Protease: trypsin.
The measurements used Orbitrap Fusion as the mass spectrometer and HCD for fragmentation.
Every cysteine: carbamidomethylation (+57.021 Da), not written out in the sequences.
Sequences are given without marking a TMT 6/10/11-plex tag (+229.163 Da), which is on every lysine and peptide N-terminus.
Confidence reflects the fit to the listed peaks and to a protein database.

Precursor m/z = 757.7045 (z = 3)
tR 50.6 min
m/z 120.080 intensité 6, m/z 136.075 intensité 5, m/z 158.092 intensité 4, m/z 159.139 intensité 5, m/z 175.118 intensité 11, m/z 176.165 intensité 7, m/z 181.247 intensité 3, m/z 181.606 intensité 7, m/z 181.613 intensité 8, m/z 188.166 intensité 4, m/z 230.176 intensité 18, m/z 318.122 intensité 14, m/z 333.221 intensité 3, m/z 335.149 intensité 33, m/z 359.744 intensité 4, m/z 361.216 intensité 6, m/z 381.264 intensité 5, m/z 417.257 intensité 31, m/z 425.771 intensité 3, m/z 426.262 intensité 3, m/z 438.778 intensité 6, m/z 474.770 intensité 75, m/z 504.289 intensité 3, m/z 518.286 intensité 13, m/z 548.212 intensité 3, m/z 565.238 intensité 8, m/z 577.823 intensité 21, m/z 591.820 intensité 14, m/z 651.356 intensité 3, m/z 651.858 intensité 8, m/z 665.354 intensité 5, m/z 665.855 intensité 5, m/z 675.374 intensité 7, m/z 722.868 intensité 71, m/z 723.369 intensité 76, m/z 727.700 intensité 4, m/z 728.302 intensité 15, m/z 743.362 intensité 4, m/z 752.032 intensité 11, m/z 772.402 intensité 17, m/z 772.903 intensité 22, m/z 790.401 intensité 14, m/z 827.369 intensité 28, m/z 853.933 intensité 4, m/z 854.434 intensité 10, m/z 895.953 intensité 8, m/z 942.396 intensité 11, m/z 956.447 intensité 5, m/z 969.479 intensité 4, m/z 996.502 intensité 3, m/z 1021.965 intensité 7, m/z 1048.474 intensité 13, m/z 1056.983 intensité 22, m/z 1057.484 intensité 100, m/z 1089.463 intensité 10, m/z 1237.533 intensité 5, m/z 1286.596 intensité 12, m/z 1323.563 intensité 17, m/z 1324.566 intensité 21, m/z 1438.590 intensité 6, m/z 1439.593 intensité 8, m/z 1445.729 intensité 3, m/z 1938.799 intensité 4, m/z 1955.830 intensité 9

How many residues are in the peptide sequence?
14 residues long.

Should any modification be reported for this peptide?
Nope.

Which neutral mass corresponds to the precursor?
Subtract 1.00728 from the m/z and multiply the result by 3: 2270.092 Da.

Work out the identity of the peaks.
175.118 y1+ +R, 335.149 y2+ +C, 565.238 y4+ +TE, 728.302 y5+ +Y, 827.369 y6+ +V, 942.396 y7+ +D, 1089.463 y8+ +F, 1323.563 y10+ +SF, 1438.590 y11+ +D, 361.216 b1+ +M, 359.744 b2++ +K, 417.257 b3++ +D, 474.770 b4++ +D, 518.286 b5++ +S, 591.820 b6++ +F, 665.354 b7++ +F, 722.868 b8++ +D, 772.402 b9++ +V, 853.933 b10++ +Y, 158.092 y1-NH3+, 318.122 y2-NH3+, 548.212 y4-NH3+, 895.953 b11-NH3++, 333.221 a1+, 752.032 precursor-NH3+++, 120.080 F immonium, 136.075 Y immonium, 665.855 b7++ iso1, 723.369 b8++ iso1, 772.903 b9++ iso1, 1324.566 y10+ iso1, 1439.593 y11+ iso1

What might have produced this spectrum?
MKDDSFFDVYTECR
Reliability: 99%

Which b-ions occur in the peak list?
b1, b2, b3, b4, b5, b6, b7, b8, b9 and b10.